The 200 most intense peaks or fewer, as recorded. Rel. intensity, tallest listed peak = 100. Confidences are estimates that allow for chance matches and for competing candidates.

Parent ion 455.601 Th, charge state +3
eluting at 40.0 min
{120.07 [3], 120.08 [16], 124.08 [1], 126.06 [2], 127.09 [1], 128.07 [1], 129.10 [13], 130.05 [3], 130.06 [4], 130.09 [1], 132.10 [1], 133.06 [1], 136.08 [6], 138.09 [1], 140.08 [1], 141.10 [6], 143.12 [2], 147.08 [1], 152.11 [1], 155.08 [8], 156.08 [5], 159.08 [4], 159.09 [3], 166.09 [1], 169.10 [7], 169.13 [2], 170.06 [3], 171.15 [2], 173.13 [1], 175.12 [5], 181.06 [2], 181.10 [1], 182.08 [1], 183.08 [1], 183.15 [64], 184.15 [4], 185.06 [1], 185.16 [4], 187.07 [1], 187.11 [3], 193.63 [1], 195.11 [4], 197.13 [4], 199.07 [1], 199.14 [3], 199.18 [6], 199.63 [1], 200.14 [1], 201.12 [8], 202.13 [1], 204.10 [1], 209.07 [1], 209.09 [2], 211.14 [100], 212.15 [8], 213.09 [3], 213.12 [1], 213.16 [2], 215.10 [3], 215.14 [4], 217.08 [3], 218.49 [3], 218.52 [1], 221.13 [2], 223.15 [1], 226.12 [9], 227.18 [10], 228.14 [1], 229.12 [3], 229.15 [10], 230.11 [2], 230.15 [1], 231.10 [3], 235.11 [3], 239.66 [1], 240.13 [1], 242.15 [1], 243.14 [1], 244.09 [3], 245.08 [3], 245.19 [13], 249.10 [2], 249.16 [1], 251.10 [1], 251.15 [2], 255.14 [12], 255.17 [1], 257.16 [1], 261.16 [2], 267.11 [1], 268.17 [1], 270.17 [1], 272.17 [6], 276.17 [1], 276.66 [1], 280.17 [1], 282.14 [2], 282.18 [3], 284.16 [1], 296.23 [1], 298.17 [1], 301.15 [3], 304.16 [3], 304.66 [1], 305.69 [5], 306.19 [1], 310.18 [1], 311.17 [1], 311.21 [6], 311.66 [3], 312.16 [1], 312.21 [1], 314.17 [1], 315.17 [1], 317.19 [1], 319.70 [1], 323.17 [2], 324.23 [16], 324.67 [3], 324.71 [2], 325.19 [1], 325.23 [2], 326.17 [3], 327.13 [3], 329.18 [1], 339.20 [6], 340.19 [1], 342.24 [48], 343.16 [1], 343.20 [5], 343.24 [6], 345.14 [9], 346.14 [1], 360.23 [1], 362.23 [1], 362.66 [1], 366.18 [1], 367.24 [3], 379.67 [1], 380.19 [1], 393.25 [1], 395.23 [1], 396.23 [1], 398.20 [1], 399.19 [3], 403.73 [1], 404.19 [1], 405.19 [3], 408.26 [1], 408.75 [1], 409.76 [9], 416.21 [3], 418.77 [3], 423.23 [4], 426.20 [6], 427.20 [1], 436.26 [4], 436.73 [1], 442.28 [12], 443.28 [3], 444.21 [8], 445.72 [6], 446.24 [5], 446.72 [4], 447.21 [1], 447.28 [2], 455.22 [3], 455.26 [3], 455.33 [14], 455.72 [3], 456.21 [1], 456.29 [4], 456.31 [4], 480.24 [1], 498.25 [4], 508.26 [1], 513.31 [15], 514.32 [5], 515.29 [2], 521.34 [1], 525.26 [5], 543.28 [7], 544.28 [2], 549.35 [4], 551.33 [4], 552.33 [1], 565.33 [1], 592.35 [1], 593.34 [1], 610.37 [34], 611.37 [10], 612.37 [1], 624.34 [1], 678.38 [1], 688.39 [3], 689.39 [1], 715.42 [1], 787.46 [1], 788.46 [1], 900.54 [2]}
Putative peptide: TGADVVVIPAGIPR
Chance of being right: 0.99
Alternative assignments: none
Mods: none
Calculated mass: 1363.7823 Da
Explained intensity: 20%
Residues the ladder does not order: T1-G2, G11-I12
Assigned peaks: 610.37 [y6], 513.31 [y5], 442.28 [y4], 255.14 [y2-NH3], 611.37 [y6 isotope], 345.14 [b4], 444.21 [b5], 543.28 [b6], 272.17 [y2], 426.20 [b5-H2O], 525.26 [b6-H2O], 305.69 [y6^2], 175.12 [y1], 514.32 [y5 isotope], 159.08 [b2], 416.21 [a5], 443.28 [y4 isotope], 327.13 [b4-H2O], 230.11 [b3], 515.29 [a6], 306.19 [y6^2 isotope], 593.34 [y6-NH3], 612.37 [y6 2nd isotope], 346.14 [b4 isotope], 624.34 [b7-H2O], 257.16 [y5^2], 427.20 [b5-H2O isotope], 362.23 [y7^2]

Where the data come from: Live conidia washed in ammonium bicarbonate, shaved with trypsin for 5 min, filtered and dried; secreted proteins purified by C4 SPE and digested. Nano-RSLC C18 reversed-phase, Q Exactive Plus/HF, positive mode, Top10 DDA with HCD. Digestion: trypsin.